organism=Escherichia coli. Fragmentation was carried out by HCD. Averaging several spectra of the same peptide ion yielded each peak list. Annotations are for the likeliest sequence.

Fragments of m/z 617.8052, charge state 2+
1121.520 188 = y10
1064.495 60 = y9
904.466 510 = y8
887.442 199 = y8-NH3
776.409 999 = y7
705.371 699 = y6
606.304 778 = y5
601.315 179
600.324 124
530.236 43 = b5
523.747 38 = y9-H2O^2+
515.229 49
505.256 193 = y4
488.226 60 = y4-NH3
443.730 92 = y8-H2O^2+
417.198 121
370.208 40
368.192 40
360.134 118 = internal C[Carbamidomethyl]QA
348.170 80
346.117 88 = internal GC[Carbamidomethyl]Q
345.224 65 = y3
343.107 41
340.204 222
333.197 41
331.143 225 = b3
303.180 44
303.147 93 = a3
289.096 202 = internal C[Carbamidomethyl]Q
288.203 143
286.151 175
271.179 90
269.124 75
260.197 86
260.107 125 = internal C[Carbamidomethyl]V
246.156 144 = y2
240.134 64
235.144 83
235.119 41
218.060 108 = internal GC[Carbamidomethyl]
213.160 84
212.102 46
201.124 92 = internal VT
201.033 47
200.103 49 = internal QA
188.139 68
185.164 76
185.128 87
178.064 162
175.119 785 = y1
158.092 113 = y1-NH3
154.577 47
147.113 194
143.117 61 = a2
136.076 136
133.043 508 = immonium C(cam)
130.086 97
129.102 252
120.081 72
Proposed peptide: LGC[Carbamidomethyl]QAVTC[Carbamidomethyl]VAR (confidence 99%)
Elemental formula: C49H87N17O16S2; Share of listed intensity explained: 68%; Source protein: NAD-dependent dihydropyrimidine dehydrogenase subunit PreT (preT, P76440); Organism: Escherichia coli